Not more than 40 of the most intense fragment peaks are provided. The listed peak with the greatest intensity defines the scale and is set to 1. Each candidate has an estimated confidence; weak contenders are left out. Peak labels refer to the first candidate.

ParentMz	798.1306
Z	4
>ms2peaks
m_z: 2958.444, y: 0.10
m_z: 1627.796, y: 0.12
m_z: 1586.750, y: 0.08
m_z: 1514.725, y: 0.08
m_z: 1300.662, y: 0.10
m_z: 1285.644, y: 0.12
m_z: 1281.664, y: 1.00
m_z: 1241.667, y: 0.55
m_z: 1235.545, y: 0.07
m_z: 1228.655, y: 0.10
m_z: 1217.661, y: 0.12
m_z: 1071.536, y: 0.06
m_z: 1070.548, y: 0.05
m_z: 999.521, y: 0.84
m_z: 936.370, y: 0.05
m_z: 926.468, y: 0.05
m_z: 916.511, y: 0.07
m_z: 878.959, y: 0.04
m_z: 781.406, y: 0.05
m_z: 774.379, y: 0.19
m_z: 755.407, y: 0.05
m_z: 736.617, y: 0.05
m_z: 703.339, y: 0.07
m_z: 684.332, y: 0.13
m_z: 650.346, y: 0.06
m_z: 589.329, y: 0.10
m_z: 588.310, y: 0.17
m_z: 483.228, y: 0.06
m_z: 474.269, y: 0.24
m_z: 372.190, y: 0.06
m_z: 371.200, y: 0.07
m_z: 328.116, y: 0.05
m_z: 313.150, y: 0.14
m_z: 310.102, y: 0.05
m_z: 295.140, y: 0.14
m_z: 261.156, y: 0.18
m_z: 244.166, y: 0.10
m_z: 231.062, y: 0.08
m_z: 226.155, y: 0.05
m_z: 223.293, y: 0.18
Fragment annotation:
b2 231.06
y2 261.16
int PSQ-H2O 295.14
b3-H2O 310.10
int PSQ 313.15
b3 328.12
y3-NH3 372.19
y5 588.31
y6 703.34
y7 774.38
y9 999.52
y10 1070.55
y12 1285.64
y14 1514.73
y15 1627.80
Hits:
- DDPSQSANVLGEAQKLNDSQAPKADAQQNK and a sodium ion in place of a proton (+21.982 Da), position not fixed by the fragments 40%
Neutral mass: 3188.493 Da

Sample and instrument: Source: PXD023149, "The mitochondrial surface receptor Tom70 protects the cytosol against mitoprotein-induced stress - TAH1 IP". Species: Saccharomyces cerevisiae. Conditions of this sample: material: cell lysate; extract: GFP-Trap immunoprecipitate. The enzyme used for digestion was trypsin. The mass spectrometer used for acquisition was Q Exactive HF. Processing: isotope clusters collapsed and converted to charge 1; other peaks left as measured.